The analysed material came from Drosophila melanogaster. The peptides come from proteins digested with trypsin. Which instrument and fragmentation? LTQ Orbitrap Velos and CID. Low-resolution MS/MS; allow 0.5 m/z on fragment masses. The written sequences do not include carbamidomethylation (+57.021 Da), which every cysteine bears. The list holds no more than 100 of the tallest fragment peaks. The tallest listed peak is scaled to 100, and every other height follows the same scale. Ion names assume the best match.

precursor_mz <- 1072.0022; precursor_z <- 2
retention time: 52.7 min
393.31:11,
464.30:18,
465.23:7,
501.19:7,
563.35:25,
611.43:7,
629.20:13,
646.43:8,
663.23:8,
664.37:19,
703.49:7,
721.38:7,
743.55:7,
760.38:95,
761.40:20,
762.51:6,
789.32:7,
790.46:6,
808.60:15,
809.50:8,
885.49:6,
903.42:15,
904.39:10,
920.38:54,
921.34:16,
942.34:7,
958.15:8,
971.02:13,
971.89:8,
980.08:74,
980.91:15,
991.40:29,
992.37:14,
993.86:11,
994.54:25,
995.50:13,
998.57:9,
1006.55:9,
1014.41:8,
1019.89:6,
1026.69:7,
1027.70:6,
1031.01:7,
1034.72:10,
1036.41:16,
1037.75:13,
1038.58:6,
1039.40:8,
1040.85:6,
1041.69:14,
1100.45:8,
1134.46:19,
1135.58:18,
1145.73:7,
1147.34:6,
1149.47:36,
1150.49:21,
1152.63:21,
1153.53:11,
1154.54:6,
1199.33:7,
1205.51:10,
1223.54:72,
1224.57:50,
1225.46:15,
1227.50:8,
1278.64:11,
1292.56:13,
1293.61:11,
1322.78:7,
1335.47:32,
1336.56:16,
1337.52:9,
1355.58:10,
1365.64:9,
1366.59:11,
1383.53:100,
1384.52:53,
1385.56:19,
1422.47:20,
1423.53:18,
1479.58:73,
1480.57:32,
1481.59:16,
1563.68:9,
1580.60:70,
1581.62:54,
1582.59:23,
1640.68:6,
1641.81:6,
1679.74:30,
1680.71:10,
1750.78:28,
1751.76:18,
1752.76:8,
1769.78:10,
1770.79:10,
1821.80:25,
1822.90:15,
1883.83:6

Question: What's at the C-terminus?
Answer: That is leucine or isoleucine (L/I).

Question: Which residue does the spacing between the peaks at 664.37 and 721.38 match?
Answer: For a gap of 57.01, the match is glycine (G), with residue mass 57.02.

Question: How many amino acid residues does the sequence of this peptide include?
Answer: The peptide has 21 residues.

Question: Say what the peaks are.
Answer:
m/z 663.23: y5
m/z 760.38: y6
m/z 920.38: y7
m/z 991.40: y8
m/z 1149.47: y10
m/z 1278.64: y11
m/z 1335.47: y12
m/z 1422.47: y13
m/z 1479.58: y14
m/z 1580.60: y15
m/z 1679.74: y16
m/z 1750.78: y17
m/z 1821.80: y18
m/z 980.08: y19++
m/z 1036.41: y20++
m/z 393.31: b4
m/z 464.30: b5
m/z 563.35: b6
m/z 664.37: b7
m/z 721.38: b8
m/z 994.54: b11
m/z 1152.63: b13
m/z 1223.54: b14
m/z 1383.53: b15
m/z 1640.68: b17
m/z 1769.78: b18
m/z 885.49: b18++
m/z 1883.83: b19
m/z 942.34: b19++
m/z 1006.55: b20++
m/z 971.02: y19-H2O++
m/z 646.43: b7-H2O
m/z 703.49: b8-H2O
m/z 1134.46: b13-H2O
m/z 1205.51: b14-H2O
m/z 1365.64: b15-H2O
m/z 1355.58: a15
m/z 465.23: b5 isotope
m/z 761.40: y6 isotope
m/z 921.34: y7 isotope
m/z 992.37: y8 isotope
m/z 995.50: b11 isotope
m/z 1150.49: y10 isotope
m/z 1153.53: b13 isotope
m/z 1224.57: b14 isotope
m/z 1336.56: y12 isotope
m/z 1384.52: b15 isotope
m/z 1423.53: y13 isotope
m/z 1581.62: y15 isotope
m/z 1641.81: b17 isotope
m/z 1680.71: y16 isotope
m/z 1770.79: b18 isotope
m/z 1822.90: y18 isotope

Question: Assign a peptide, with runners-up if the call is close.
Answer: AIHAAVTGSGESAACPCENKL, probability 99%

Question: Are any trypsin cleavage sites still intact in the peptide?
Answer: Uncut after K20; total 1.

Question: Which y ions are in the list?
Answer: y5, y6, y7, y8, y10, y11, y12, y13, y14, y15, y16, y17, y18, y19 and y20.

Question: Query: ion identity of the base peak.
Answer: It is b15 at m/z 1383.53: the first 15 residues (AIHAAVTGSGESAAC), charge 1+.

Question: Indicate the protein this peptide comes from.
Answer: Aspartate aminotransferase, cytoplasmic (Got1, Q8IHB4), residues 428 to 448.